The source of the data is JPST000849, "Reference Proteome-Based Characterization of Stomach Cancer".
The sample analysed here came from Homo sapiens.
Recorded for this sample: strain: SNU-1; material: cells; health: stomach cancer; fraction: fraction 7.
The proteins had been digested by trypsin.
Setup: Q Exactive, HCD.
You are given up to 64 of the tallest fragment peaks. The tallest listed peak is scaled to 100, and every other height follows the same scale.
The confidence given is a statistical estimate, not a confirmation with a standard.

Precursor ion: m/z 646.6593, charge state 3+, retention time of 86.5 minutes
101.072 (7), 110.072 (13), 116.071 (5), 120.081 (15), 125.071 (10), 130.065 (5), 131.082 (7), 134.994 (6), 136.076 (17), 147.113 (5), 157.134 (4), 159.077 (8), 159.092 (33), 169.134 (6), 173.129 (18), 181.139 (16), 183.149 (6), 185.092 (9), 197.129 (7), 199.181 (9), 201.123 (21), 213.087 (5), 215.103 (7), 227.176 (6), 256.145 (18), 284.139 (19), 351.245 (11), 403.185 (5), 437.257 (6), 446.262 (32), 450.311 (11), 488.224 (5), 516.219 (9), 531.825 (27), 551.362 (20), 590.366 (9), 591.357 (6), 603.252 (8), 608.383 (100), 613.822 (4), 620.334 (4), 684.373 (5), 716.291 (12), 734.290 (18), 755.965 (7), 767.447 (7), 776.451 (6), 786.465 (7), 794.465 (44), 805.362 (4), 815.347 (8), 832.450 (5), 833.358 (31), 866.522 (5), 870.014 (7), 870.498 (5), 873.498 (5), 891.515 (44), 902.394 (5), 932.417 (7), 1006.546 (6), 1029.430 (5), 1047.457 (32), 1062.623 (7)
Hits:
- ASYGHSMVVDPWGTVVAR[+6.0201]	99%
Molecular formula: C80[13C]6H130N24O25S | Calculated mass: 1936.9561 Da | Matched intensity: 75% | Organism: Homo sapiens | Order not fixed by the main ion series: A1-S2, Y3-H5, V16-A17
Peak labels:
mz,ion
110.072,immonium H
131.082,a2
136.076,immonium Y
159.077,b2
159.092,immonium W
173.129,internal-TV-CO
181.139,y1
185.092,internal-DP-CO
201.123,internal-TV
213.087,internal-DP
215.103,internal-VD
256.145,internal-PW-CO
284.139,internal-PW
351.245,y3
437.257,y8-H2O(2+)
446.262,y8(2+)
450.311,y4
488.224,a5
516.219,b5
551.362,y5
590.366,y6-H2O
591.357,y6-NH3
603.252,b6
608.383,y6
716.291,b7-H2O
734.290,b7
776.451,y7-H2O
794.465,y7
805.362,a8
815.347,b8-H2O
833.358,b8
873.498,y8-H2O
891.515,y8
1006.546,y9
1047.457,b10